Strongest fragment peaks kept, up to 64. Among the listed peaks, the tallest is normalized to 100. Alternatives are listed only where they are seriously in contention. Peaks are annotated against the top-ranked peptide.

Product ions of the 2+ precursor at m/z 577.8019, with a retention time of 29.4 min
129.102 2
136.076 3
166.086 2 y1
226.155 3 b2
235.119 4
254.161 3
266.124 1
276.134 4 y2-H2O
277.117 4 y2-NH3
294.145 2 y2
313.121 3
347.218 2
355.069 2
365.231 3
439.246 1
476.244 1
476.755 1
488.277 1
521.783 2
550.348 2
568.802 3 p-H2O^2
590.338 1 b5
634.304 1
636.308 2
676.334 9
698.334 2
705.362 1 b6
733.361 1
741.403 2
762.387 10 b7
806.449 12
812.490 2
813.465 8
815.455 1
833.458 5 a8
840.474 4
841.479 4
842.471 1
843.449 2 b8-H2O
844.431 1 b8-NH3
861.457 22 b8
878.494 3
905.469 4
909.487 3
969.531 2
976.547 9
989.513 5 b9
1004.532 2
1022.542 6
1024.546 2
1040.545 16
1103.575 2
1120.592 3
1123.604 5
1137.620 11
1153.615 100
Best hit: KPHQVDGVQF
ID confidence: secure, 99%
Modifications: none
Molecular formula: C52H79N15O15
Precursor error: +1.1 ppm
Explained intensity: 21%
Bonds covered: 6 of 9
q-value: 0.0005
Taxon: Homo sapiens
Residues whose order the peaks leave open: K1-P2, H3-V5

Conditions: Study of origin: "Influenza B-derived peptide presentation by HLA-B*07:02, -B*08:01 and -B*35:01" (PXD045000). The analysed material came from Homo sapiens. Conditions of this sample: strain: C1R.B*07:02; material: B-lymphoblastoid cells; genotype: transfected with HLA-B*07:02; treatment: uninfected; extract: HLA class I peptides immunopurified with W6/32 antibody; fraction: pool 5. Which protease was used? None; the peptides were measured undigested. Analysis was carried out on Q Exactive.